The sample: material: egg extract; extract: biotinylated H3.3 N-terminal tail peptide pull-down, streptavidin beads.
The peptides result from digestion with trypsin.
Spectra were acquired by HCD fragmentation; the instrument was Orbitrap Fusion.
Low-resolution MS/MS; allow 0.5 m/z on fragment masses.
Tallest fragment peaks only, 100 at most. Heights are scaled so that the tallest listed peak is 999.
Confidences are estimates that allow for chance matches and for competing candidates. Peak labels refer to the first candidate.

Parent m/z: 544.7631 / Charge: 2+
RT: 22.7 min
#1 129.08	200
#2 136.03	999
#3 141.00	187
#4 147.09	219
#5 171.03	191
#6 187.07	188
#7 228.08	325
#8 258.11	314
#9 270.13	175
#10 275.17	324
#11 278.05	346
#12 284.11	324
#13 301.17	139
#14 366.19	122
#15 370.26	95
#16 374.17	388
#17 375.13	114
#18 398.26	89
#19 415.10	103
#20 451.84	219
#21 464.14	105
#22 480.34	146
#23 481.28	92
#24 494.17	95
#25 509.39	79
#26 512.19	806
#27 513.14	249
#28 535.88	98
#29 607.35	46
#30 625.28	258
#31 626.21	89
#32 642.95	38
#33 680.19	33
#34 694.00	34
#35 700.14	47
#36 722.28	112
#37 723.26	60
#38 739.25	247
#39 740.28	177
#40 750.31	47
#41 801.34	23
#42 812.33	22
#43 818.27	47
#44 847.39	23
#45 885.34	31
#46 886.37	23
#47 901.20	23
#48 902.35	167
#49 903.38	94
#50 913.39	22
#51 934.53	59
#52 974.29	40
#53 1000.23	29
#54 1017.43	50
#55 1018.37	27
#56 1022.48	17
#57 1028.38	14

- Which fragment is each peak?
  147.09: y1 | 284.11: y2 | 415.10: y3 | 512.19: y4 | 625.28: y5 | 739.25: y6 | 370.26: y6^2 | 902.35: y7 | 451.84: y7^2 | 1017.43: y8 | 509.39: y8^2 | 187.07: b2 | 464.14: b4 | 129.08: y1-H2O | 494.17: y4-H2O | 607.35: y5-H2O | 722.28: y6-NH3 | 885.34: y7-NH3 | 535.88: parent-H2O^2 | 136.03: immonium Y | 513.14: y4+i | 626.21: y5+i | 723.26: y6-NH3+i | 886.37: y7-NH3+i | 903.38: y7+i | 1018.37: y8+i

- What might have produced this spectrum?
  {"ADYNLPMHK": 0.99}